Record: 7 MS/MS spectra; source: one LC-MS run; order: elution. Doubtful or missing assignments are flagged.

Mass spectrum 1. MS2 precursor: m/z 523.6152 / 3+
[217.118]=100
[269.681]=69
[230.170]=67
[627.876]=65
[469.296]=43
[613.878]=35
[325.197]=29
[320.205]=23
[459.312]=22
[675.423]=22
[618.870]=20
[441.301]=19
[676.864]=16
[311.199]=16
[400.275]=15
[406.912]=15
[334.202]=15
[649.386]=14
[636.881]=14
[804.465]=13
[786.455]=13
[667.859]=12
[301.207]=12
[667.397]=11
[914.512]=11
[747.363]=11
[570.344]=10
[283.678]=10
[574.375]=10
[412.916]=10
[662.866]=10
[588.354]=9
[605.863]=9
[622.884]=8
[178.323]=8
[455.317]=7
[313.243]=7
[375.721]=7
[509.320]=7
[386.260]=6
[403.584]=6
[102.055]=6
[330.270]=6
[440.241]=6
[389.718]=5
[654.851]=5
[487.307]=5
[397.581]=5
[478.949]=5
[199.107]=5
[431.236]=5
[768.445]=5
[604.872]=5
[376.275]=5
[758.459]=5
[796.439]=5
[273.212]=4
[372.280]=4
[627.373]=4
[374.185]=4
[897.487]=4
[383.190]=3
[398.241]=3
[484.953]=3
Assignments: y2 +PT = 217.12; y3 +K(tmt) = 574.38; y4 +T = 675.42; y5 +E = 804.47; b1 +(tmt)-A = 301.21; b2 +V = 400.28; b8++ = 676.86; y1-H2O = 102.06; y2-H2O = 199.11; y5-H2O = 786.46; b3-H3PO4 = 469.30; b5-H3PO4 = 667.40; b5-H2O = 747.36; b6-H3PO4 = 796.44; b7-H3PO4 = 897.49; b8-H3PO4++ = 627.88; b8-H2O++ = 667.86; a1 = 273.21; a2 = 372.28; internal ETK(tmt)-H2O = 570.34; internal ETK(tmt) = 588.35; tag ion = 230.17
Proposed peptide: (tmt)-AVS(ph)PTETK(tmt)PT
Assignment confidence: 95%
Elemental formula: C60[13C]8H116N13[15N]2O24P | Theoretical neutral mass: 1567.8264 Da

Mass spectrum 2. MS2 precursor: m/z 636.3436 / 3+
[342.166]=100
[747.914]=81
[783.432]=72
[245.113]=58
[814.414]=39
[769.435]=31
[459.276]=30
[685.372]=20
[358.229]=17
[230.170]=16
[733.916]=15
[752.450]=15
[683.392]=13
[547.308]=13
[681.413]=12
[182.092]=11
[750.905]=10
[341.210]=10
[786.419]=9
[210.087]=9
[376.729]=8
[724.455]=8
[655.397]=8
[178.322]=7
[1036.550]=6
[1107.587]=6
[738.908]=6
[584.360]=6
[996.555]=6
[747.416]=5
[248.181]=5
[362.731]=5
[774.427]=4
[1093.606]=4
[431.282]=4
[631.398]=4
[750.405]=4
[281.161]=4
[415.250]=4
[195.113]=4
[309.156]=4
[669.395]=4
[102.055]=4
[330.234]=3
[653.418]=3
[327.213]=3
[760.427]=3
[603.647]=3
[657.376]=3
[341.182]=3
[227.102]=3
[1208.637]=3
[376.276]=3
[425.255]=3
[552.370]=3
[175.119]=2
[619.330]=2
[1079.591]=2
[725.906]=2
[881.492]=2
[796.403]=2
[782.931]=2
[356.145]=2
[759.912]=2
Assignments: y2 +PE = 245.11; y3 +P = 342.17; y7 = 996.56; y8 +P = 1093.61; y8++ = 547.31; b1 +(tmt)-Q = 358.23; b2 +T = 459.28; b4 +PE = 685.37; b5 +E = 814.41; b8++ +PPK(tmt) = 683.39; b9++ +E = 747.91; b10++ +A = 783.43; y2-H2O = 227.10; y6-H2O = 881.49; b5-H2O = 796.40; b9-H2O++ = 738.91; b10-H2O++ = 774.43; a1 = 330.23; a2 = 431.28; a4 = 657.38; a5 = 786.42; internal PP = 195.11; internal PEE = 356.15; internal PPK(tmt) = 552.37; internal PK(tmt)E = 584.36; internal PK(tmt)EA = 655.40; internal EPPK(tmt) = 681.41; internal PPK(tmt)EA = 752.45; immonium E = 102.06; tag ion = 230.17
Proposed peptide: (tmt)-QTPEEPPK(tmt)EAPPE
Assignment confidence: 99%
Elemental formula: C79[13C]8H137N17[15N]2O28 | Theoretical neutral mass: 1906.0090 Da

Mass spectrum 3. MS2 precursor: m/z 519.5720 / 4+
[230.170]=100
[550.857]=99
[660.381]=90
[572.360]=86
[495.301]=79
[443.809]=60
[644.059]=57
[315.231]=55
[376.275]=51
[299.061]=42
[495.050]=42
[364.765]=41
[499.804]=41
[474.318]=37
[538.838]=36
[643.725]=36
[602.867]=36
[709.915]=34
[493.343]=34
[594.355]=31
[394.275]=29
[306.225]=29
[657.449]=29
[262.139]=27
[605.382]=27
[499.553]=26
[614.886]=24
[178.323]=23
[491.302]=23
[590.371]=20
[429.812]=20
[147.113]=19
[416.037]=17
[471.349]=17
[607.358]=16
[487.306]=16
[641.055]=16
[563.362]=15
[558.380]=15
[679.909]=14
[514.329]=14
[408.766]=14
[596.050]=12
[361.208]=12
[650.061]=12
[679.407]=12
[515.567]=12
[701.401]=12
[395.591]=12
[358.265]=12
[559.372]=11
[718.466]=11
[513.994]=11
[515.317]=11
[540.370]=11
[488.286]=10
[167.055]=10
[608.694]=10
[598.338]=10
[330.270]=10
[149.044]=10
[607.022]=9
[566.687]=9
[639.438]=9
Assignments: y1 +K(tmt) = 376.28; y2 +D = 491.30; y3 +V = 590.37; y4++ +K(tmt) = 474.32; y5++ +E = 538.84; y6++ +Q = 602.87; y7++ +D = 660.38; y8++ +V = 709.92; b2 +K(tmt)L = 471.35; b3 +S = 558.38; b4 +V = 657.45; y1-H2O = 358.27; y3-H2O = 572.36; y6-NH3++ = 594.36; y8-NH3++ = 701.40; b3-H2O = 540.37; b4-H2O = 639.44; a1 = 330.27; prec-NH3++++ = 515.32; tag ion = 230.17; prec-NH3++++ isotope = 515.57
Proposed peptide: K(tmt)LSVVDQEK(tmt)VDK(tmt)
Assignment confidence: 99%
Elemental formula: C84[13C]12H166N19[15N]3O27 | Theoretical neutral mass: 2074.2606 Da

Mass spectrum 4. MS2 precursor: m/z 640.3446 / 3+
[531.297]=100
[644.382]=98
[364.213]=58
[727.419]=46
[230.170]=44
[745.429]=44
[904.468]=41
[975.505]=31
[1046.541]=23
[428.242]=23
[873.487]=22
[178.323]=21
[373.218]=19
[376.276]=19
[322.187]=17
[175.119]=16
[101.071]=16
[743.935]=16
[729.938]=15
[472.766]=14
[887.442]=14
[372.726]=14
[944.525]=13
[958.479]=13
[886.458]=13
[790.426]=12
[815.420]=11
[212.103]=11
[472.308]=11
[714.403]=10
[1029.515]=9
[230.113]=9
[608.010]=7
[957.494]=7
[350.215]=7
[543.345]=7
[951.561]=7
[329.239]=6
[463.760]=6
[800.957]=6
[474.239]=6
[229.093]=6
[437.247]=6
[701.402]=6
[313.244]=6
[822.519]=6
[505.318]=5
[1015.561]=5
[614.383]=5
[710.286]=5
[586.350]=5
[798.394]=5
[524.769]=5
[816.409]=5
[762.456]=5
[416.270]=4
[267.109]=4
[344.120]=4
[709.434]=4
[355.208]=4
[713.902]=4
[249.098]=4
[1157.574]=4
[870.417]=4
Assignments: y5 = 790.43; y6 +N = 904.47; y7 +A = 975.51; y8 +A = 1046.54; b1 +(tmt)-V = 329.24; b2 +S = 416.27; b3 +D = 531.30; b4 +L = 644.38; b5 +T = 745.43; b6 +Q = 873.49; b7 +A = 944.53; b8 +A = 1015.56; b10++ +NK(tmt) = 743.94; b11++ +N = 800.96; y6-H2O = 886.46; y6-NH3 = 887.44; y7-H2O = 957.49; y7-NH3 = 958.48; y8-NH3 = 1029.52; y9-NH3 = 1157.57; b5-H2O = 727.42; internal TQ-H2O = 212.10; internal NN = 229.09; internal TQ = 230.11; internal NND = 344.12; internal NK(tmt) = 472.31; internal ANK(tmt) = 543.35; internal NK(tmt)N = 586.35; internal AANK(tmt) = 614.38; immonium Q = 101.07; tag ion = 230.17
Proposed peptide: (tmt)-VSDLTQAANK(tmt)NNDA
Assignment confidence: 99%
Elemental formula: C74[13C]8H137N21[15N]2O29 | Theoretical neutral mass: 1918.0162 Da

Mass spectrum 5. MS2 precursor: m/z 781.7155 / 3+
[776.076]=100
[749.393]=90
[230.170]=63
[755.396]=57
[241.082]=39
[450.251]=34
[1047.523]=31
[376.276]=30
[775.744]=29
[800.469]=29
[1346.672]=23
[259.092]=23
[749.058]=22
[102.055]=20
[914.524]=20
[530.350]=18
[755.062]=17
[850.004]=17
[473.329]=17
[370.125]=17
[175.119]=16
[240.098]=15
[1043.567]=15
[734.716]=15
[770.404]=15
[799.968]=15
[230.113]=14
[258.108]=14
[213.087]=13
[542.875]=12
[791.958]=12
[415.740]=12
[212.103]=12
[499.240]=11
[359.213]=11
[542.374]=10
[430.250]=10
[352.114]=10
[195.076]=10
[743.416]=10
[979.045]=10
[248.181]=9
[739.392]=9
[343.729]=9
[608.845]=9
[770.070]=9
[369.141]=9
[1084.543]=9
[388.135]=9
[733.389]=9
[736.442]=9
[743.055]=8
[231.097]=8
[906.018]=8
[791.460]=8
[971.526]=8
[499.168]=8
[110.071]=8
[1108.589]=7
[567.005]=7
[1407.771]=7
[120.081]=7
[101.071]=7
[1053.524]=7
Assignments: no assignments
Proposed peptide: no peptide assigned

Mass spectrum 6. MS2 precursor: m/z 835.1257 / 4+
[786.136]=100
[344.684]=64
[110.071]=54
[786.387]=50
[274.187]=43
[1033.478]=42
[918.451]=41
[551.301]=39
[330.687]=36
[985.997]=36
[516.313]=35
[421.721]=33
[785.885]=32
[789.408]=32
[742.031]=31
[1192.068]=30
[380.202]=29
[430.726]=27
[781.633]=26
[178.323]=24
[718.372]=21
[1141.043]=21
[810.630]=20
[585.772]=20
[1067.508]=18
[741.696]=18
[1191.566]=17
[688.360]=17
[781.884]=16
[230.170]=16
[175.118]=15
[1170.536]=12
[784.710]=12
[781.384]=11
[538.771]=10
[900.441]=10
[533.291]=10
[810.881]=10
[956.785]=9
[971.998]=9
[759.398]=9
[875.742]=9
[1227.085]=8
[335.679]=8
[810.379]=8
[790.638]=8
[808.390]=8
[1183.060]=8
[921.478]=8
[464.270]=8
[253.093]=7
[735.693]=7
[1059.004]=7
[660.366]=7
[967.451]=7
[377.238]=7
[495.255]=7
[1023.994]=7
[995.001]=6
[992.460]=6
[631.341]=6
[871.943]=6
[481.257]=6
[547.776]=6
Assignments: y1 +R = 175.12; y2 +V = 274.19; y4 +LE = 516.31; y5 +D = 631.34; y6 +S = 718.37; y7 +A = 789.41; y8 +E = 918.45; y9 +D = 1033.48; y10 +H = 1170.54; y10++ = 585.77; b1 +(tmt)-F = 377.24; b2 +S = 464.27; b3 +S = 551.30; b4 +H = 688.36; b4++ = 344.68; b5 +A = 759.40; b5++ = 380.20; y8-H2O = 900.44; b3-H2O = 533.29; b4-H2O++ = 335.68; b6-H3PO4++ = 421.72; b7-H3PO4++ = 495.26; b8-H3PO4++ = 538.77; a4 = 660.37; prec-H3PO4++++ = 810.38; internal HD = 253.09; immonium H = 110.07; tag ion = 230.17; prec-H3PO4++++ isotope = 810.63; prec-H3PO4++++ 2nd isotope = 810.88
Proposed peptide: (tmt)-FSSHAT(ph)FSLSGRS(ph)PSVEHDEASDLEVR at M+1
Assignment confidence: 30%
Also possible: (tmt)-FSSHAT(ph)FSLS(ph)GRSPSVEHDEASDLEVR at M+1, 15%; (tmt)-FSSHAT(ph)FSLSGRSPS(ph)VEHDEASDLEVR at M+1, 10%; (tmt)-FSSHATFSLSGRS(ph)PS(ph)VEHDEASDLEVR at M+1, 10%; none of these, 35%
The peaks do not settle the modification site.

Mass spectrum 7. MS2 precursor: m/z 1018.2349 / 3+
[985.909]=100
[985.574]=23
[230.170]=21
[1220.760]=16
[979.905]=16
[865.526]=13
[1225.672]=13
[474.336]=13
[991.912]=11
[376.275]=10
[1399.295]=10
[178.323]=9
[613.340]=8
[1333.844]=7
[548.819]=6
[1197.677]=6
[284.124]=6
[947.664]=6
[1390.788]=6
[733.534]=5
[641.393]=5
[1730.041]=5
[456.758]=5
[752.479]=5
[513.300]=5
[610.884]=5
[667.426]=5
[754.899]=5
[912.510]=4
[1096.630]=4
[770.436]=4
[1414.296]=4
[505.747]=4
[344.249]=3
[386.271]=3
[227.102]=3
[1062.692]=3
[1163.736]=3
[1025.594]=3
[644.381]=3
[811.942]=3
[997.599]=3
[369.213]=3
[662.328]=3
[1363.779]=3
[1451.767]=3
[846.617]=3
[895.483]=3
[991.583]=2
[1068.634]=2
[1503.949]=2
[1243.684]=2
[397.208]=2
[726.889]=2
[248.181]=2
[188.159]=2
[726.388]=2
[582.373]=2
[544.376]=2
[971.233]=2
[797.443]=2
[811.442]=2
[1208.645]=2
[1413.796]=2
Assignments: y1 +K(tmt) = 376.28; y2 +K(tmt) = 733.53; y3 +L = 846.62; y4 +T = 947.66; y4++ = 474.34; y5 +D = 1062.69; y6 +T = 1163.74; y6++ = 582.37; y7 +G = 1220.76; y7++ = 610.88; y8 +L = 1333.84; y8++ = 667.43; y10 +GL = 1503.95; y10++ = 752.48; y12 +PE = 1730.04; y12++ = 865.53; b1 +(tmt)-R = 386.27; b7++ = 505.75; b10++ +LAQ(deam) = 662.33; b4-H3PO4 = 641.39; b5-H3PO4 = 770.44; b7-H3PO4 = 912.51; b7-H3PO4++ = 456.76; b8-H3PO4 = 1025.59; b8-H3PO4++ = 513.30; b9-H3PO4 = 1096.63; b9-H3PO4++ = 548.82; b10-H3PO4 = 1225.67; b10-H3PO4++ = 613.34; b12-H3PO4 = 1451.77; b12-H3PO4++ = 726.39; b13-H3PO4++ = 754.90; b14-H3PO4++ = 811.44; a3 = 544.38; prec-H3PO4+++ = 985.57; internal Q(deam)P = 227.10; internal PEG = 284.12; internal PEGL = 397.21; tag ion = 230.17; b12-H3PO4++ isotope = 726.89; b14-H3PO4++ isotope = 811.94
Proposed peptide: (tmt)-RSVS(ph)EAALAQ(deam)PEGLLGTDTLK(tmt)K(tmt)
Assignment confidence: 90%
Elemental formula: C122[13C]12H230N30[15N]3O44P | Theoretical neutral mass: 3051.6826 Da

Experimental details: Derived from Mus musculus. Digest: trypsin. Measurements were performed with Orbitrap Fusion Lumos as the instrument.